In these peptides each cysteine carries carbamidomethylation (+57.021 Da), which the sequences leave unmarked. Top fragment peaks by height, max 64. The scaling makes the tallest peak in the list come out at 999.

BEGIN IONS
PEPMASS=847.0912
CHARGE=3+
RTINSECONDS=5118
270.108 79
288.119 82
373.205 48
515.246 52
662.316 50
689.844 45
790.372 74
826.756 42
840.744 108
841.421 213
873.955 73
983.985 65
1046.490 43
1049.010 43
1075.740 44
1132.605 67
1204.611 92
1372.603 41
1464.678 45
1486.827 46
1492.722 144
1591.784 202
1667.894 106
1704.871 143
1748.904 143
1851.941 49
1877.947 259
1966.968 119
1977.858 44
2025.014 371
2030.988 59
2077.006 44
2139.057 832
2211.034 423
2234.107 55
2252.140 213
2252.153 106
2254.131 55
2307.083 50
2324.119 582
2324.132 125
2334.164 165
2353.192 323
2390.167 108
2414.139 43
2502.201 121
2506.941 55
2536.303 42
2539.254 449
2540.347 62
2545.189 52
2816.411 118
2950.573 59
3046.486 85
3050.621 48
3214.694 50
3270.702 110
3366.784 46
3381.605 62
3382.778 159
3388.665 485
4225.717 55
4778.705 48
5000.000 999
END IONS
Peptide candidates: {"GETLNFECTLNKPFDDIVWLK": "90%"}
Modified residues: only the fixed ones; Formula: C116H175N27O35S; Theoretical neutral mass: 2538.2465 Da; Precursor error: +2.1 ppm; Backbone bonds with an ion: 7 of 20; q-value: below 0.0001
Labelled peaks:
b3-H2O: 270.108
b3: 288.119
b5: 515.246
b6: 662.316
p-NH3+++: 841.421
y9: 1132.605
y14: 1748.904
y15: 1877.947
y16: 2025.014
y17: 2139.057
y18: 2252.140
y19: 2353.192
p: 2539.254

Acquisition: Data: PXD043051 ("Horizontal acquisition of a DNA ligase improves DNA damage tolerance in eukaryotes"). The sample was obtained from Adineta vaga. Conditions of this sample: material: whole animal soluble protein extract. Digestion of the proteins employed trypsin. Instrument used: timsTOF Pro.